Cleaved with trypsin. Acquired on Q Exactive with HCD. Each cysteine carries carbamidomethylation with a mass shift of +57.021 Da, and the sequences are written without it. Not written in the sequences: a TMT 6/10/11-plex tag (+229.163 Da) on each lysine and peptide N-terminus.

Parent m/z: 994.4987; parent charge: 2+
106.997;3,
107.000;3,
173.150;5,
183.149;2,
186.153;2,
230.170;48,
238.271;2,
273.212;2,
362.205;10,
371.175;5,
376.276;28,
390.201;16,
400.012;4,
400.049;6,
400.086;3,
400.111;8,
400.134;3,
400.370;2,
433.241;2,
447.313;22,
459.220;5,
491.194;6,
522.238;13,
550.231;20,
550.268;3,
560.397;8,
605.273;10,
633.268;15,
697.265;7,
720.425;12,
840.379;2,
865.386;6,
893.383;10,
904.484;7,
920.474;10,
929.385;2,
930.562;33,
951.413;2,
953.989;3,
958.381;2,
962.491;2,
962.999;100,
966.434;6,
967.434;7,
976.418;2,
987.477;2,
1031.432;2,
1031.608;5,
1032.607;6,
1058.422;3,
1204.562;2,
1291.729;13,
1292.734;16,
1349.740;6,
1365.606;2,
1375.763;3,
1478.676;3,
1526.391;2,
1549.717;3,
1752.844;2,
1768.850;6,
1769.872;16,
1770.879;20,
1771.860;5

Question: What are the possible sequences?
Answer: CCM(+15.99)PYTPICIAK
Assignment confidence: 99%

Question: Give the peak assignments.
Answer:
376.276,y(1)+ +K
447.313,y(2)+ +A
560.397,y(3)+ +I
720.425,y(4)+ +C
930.562,y(6)+ +PI
1031.608,y(7)+ +T
1291.729,y(9)+ +PY
390.201,b(1)+ +C
550.231,b(2)+ +C
697.265,b(3)+ +M(+15.99)
1058.422,b(6)+ +PYT
633.268,b(3)-CH4SO+
893.383,b(5)-CH4SO+
1204.562,b(8)-CH4SO+
362.205,a(1)+
522.238,a(2)+
962.491,p-CH4SO++
371.175,PIC internal
459.220,PYTP internal
230.170,whole tag
1032.607,y(7)+ isotope
1292.734,y(9)+ isotope

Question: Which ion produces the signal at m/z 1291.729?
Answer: The signal at m/z 1291.729 is annotated y(9)+: the last 9 residues (PYTPICIAK), charge 1+.